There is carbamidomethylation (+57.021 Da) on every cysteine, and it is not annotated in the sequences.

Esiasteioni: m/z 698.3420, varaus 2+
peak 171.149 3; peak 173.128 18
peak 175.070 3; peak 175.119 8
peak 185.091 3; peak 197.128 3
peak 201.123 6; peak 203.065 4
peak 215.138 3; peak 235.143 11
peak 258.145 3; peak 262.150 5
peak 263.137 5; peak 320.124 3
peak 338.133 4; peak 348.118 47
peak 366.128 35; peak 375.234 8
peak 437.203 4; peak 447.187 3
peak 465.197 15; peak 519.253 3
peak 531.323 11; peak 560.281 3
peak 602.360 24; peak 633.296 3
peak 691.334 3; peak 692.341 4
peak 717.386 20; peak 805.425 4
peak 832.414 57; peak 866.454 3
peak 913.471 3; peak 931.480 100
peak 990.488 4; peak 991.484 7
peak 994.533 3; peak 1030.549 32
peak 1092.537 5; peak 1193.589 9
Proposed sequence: DSYVVDDAGVLSR, 0.99
Mods: none
Molecular formula: C59H94N16O23
Monoisotopic mass: 1394.6678 Da
Precursor mass error: +1.2 ppm
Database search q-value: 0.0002
Labelled peaks:
ion	m/z
internal LS-CO	173.128
a(2)	175.070
y(1)	175.119
internal LS	201.123
b(2)	203.065
internal YV-CO	235.143
y(2)	262.150
internal YV	263.137
a(3)	338.133
b(3)-H2O	348.118
b(3)	366.128
y(3)	375.234
a(4)	437.203
b(4)-H2O	447.187
b(4)	465.197
y(5)	531.323
y(6)	602.360
y(7)	717.386
y(8)	832.414
y(9)-H2O	913.471
y(9)	931.480
y(10)	1030.549

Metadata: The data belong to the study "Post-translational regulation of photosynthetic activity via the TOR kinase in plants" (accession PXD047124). The material is from Nicotiana benthamiana. Conditions of this sample: material: leaf; treatment: biotin labelling; time: 30 min; extract: streptavidin enrichment of biotinylated proteins. The digest was prepared with trypsin. Instrument: Q Exactive, HCD.